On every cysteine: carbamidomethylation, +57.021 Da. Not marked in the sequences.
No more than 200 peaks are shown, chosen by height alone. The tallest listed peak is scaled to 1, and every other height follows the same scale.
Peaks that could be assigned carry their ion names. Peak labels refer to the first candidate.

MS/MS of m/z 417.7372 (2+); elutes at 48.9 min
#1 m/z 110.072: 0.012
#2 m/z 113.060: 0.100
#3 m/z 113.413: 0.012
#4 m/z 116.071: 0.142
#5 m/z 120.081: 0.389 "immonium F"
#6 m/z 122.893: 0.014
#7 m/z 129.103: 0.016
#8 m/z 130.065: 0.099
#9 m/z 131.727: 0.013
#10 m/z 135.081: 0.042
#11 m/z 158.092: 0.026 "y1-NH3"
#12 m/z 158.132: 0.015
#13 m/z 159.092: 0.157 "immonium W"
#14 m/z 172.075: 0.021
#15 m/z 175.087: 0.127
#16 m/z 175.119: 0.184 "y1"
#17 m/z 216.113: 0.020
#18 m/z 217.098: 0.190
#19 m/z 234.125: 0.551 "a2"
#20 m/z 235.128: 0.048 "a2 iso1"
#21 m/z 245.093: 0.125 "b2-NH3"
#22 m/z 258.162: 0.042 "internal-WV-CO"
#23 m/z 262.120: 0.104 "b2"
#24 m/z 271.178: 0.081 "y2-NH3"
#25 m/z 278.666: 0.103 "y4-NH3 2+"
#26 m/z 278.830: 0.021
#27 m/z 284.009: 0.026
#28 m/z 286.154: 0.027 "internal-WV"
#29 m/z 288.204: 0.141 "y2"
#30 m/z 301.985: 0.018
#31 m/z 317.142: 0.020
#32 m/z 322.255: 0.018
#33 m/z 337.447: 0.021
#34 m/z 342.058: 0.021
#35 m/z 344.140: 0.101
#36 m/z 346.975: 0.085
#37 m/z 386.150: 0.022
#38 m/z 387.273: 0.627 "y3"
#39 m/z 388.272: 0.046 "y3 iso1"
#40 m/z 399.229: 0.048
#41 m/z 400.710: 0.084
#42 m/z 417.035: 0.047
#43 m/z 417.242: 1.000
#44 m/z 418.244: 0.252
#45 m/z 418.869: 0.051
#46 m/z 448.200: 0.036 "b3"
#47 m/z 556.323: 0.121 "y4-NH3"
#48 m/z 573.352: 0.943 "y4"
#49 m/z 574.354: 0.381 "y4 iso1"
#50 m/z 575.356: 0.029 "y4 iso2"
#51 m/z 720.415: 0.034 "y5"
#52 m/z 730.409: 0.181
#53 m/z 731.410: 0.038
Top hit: NFWVLR
Confidence: high, 98%
PTMs: none
Chemical formula: C41H59N11O8
Monoisotopic mass: 833.4548 Da
Error: +6.0 ppm
Explained intensity: 59%
Bonds covered: 5 of 5
Protein's organism: Homo sapiens
Precursor neutral mass: 833.460 Da
Residues the ladder does not order: none

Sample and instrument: Sample: Homo sapiens. The proteins underwent trypsin digestion. Acquired with HCD fragmentation.